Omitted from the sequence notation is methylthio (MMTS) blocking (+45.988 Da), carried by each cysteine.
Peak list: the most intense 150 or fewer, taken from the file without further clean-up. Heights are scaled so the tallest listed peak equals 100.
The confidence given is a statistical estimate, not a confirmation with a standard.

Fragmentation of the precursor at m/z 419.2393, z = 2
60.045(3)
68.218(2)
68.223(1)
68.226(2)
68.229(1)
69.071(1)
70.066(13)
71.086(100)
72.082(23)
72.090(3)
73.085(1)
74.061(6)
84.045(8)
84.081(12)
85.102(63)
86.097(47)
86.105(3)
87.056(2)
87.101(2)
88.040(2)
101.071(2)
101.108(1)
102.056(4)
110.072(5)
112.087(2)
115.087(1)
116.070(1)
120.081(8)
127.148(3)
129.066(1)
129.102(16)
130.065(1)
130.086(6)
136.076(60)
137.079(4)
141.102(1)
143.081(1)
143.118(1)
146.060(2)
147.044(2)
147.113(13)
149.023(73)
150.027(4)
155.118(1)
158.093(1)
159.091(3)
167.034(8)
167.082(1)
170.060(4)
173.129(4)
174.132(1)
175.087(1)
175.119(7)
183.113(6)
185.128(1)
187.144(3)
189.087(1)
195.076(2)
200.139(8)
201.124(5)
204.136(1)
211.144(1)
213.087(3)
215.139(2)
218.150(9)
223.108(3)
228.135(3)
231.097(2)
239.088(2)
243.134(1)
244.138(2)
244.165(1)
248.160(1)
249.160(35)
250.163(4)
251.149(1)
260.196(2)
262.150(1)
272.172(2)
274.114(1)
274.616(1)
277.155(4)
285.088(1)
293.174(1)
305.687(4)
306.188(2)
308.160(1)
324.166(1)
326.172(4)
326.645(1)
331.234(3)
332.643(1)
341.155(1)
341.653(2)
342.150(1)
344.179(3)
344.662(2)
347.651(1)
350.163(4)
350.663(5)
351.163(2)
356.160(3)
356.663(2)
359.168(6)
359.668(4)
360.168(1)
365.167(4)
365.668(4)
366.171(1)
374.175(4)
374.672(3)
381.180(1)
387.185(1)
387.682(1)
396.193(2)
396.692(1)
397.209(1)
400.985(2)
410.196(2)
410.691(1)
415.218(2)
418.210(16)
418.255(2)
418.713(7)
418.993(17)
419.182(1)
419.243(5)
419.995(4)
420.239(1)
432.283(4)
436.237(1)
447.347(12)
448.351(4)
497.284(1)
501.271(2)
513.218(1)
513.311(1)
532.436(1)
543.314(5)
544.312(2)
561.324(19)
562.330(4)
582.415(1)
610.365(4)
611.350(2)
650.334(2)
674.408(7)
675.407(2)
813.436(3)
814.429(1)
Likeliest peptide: YIETLAK
ID confidence: high, 99%
Intensity explained: 35%
Bonds covered: 6 of 6
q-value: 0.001
Species: Homo sapiens
Observed mass: 836.464 Da
Residues the ladder does not order: none
Assigned peaks:
| m/z | ion |
|---|---|
| 74.061 | imm. T |
| 84.045 | imm. E-H2O |
| 84.081 | imm. K-NH3 |
| 86.097 | imm. L/I |
| 87.101 | imm. L/I M+1 |
| 101.108 | imm. K |
| 102.056 | imm. E |
| 129.102 | y1-H2O |
| 130.086 | y1-NH3 |
| 136.076 | imm. Y |
| 137.079 | imm. Y M+1 |
| 147.113 | y1 |
| 200.139 | y2-H2O |
| 201.124 | y2-NH3 |
| 218.150 | y2 |
| 249.160 | a2 |
| 250.163 | a2 M+1 |
| 277.155 | b2 |
| 326.172 | int(IET-H2O) |
| 331.234 | y3 |
| 344.179 | int(IET) |
| 415.218 | int(ETLA) |
| 432.283 | y4 |
| 543.314 | y5-H2O |
| 544.312 | y5-H2O M+1 |
| 561.324 | y5 |
| 562.330 | y5 M+1 |
| 674.408 | y6 |
| 675.407 | y6 M+1 |

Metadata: The biological material was derived from Homo sapiens. The sample: strain: HEK293T; material: cells (anti-FLAG immunoprecipitate); time: 48 h after transfection. Proteins were digested with trypsin. Fragmentation was carried out by HCD, with Q Exactive as the instrument.